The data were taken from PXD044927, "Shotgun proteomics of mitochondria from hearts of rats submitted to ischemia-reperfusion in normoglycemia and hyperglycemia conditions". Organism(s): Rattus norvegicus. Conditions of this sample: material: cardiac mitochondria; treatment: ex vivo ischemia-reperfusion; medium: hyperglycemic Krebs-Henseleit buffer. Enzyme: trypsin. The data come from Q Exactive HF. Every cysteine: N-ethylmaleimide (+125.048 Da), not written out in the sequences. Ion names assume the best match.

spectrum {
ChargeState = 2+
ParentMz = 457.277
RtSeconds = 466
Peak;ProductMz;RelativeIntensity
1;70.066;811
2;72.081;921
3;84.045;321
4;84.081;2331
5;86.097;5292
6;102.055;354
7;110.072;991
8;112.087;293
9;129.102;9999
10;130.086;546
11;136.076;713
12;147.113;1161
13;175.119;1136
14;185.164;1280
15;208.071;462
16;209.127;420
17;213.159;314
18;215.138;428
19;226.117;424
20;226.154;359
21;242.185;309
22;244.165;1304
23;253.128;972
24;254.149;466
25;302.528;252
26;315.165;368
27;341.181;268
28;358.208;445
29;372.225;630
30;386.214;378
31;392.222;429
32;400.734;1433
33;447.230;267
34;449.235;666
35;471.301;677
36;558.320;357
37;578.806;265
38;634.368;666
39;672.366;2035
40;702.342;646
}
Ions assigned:
- y1 +K, 147.11
- y2 +P, 244.17
- y3 +N, 358.21
- y5 +SL, 558.32
- y6 +N, 672.37
- y7^2 +K, 400.73
- b2 +IK, 242.19
- y1-18, 129.10
- y1-17, 130.09
- y2-18, 226.15
- y3-17, 341.18
- y7-17^2, 392.22
- int(NSL), 315.17
- Imm-P, 70.07
- Imm-K-17, 84.08
- Imm-L/I, 86.10
Top candidate: IKNSLNPK, probability 0.99
Modified residues: none | Calculated mass: 912.5393 Da | Intensity explained: 66% | Cleavages seen: 6 of 7 | Neutral mass: 912.539 Da | Order not shown by the fragments: S4-L5